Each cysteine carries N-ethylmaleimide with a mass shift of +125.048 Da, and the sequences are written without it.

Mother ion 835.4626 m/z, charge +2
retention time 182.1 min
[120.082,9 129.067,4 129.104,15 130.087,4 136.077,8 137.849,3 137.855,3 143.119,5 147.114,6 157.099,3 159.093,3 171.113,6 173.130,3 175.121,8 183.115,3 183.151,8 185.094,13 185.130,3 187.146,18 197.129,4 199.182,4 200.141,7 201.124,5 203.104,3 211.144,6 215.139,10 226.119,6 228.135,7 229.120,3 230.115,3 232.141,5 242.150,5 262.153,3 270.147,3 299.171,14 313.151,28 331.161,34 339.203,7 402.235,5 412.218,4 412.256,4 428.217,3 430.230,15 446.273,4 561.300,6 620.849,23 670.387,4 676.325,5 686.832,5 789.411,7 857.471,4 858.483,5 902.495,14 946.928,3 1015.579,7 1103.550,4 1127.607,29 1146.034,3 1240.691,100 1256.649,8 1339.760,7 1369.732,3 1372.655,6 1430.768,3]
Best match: TTQVPQILLDDAISR
Chance of being right: 99%
Other candidates: none close
Modified residues: none
Formula: C72H124N20O25
Error: +3.6 ppm
Share of listed intensity explained: 62%
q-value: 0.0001
Protein match: RNA helicase (Rhau, Q8SWT2)
Protein's organism: Drosophila melanogaster
Precursor neutral mass: 1668.911 Da
Residues whose order the peaks leave open: P5-Q6, A12-I13
Ion assignments: IS-CO internal 173.130 | y(1)+ 175.121 | IS-H2O internal 183.115 | b(2)-H2O+ 185.094 | AI internal 185.130 | VP internal 197.129 | QV-CO internal 200.141 | IS internal 201.124 | b(2)+ 203.104 | PQ internal 226.119 | QV internal 228.135 | LD internal 229.120 | TQ internal 230.115 | QI internal 242.150 | y(2)+ 262.153 | b(3)-H2O+ 313.151 | b(3)+ 331.161 | PQI internal 339.203 | a(4)+ 402.235 | b(4)-H2O+ 412.218 | b(4)+ 430.230 | y(4)+ 446.273 | y(5)+ 561.300 | y(11)++ 620.849 | y(12)++ 670.387 | y(6)+ 676.325 | y(7)+ 789.411 | y(8)+ 902.495 | y(9)+ 1015.579 | y(11)+ 1240.691 | y(12)+ 1339.760

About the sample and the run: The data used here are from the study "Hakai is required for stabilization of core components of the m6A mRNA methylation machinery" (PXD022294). The sample was obtained from Drosophila melanogaster. Proteins were digested with trypsin. Fragmentation by HCD; spectra measured on Q Exactive Plus.